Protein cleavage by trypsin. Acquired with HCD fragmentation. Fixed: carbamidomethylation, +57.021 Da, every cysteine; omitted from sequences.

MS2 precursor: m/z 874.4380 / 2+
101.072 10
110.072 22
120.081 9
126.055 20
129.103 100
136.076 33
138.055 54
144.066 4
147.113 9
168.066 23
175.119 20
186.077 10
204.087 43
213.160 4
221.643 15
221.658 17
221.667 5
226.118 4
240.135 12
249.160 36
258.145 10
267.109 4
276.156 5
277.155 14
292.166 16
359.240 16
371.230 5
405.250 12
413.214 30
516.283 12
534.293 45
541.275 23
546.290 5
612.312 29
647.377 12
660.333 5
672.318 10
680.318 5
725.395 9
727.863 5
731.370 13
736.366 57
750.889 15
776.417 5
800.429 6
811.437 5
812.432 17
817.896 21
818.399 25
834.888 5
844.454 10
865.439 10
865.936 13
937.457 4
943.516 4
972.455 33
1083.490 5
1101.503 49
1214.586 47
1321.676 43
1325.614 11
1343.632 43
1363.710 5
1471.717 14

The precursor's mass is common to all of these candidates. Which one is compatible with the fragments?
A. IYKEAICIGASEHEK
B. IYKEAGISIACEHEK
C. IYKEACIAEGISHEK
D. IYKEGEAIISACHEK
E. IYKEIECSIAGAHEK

Answer: E

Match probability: 99%
Assigned peaks: 129.103: y1-H2O | 736.366: y13++ | 1101.503: y10 | 1214.586: y11 | 534.293: b4 | 1343.632: y12 | 249.160: a2 | 136.076: immonium Y | 972.455: y9 | 413.214: y3 | 612.312: y6 | 818.399: y14++ iso1 | 541.275: y5 | 110.072: immonium H | 817.896: y14++ | 812.432: y8 | 292.166: int. YK | 277.155: b2 | 1471.717: y13 | 865.936: prec-H2O++ iso1 | 405.250: b3 | 516.283: b4-H2O | 647.377: b5 | 1325.614: y12-H2O | 865.439: prec-H2O++ | 672.318: y12++ | 258.145: y2-H2O | 147.113: y1 | 725.395: y7 | 776.417: b6 | 727.863: b13-H2O++ | 276.156: y2 | 1083.490: y10-H2O | 371.230: int. KEI | 267.109: int. HE